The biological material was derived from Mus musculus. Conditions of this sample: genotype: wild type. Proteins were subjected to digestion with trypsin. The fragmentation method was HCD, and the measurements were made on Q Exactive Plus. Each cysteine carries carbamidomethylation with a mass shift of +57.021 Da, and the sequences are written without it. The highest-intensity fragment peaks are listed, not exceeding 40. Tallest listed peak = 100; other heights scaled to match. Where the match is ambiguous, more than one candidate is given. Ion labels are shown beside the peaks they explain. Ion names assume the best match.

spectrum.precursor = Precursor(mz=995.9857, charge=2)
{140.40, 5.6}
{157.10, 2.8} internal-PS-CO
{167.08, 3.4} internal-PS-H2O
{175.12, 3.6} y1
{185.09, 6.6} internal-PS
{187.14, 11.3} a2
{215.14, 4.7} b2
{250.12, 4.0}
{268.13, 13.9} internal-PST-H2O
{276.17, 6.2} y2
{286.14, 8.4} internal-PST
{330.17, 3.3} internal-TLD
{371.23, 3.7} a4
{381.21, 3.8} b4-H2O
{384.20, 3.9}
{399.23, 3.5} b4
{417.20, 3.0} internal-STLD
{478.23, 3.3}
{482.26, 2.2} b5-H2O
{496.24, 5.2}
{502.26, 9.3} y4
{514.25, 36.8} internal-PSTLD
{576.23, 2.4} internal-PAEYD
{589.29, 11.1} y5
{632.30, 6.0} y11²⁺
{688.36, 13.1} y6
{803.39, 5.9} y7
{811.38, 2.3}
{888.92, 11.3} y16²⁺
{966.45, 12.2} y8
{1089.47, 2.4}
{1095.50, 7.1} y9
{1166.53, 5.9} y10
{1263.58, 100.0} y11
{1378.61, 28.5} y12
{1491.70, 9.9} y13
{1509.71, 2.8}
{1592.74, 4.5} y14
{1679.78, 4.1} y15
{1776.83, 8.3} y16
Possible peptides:
1. TLPSTLDPAEYDVSPETR, confident, 99%
Calculated monoisotopic mass: 1989.9531 Da
Mass error: +1.9 ppm
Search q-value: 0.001
Protein match: NADH dehydrogenase [ubiquinone] 1 beta subcomplex subunit 4 (Ndufb4, Q9CQC7)
Organism: Mus musculus
Termini: one end was not made by the enzyme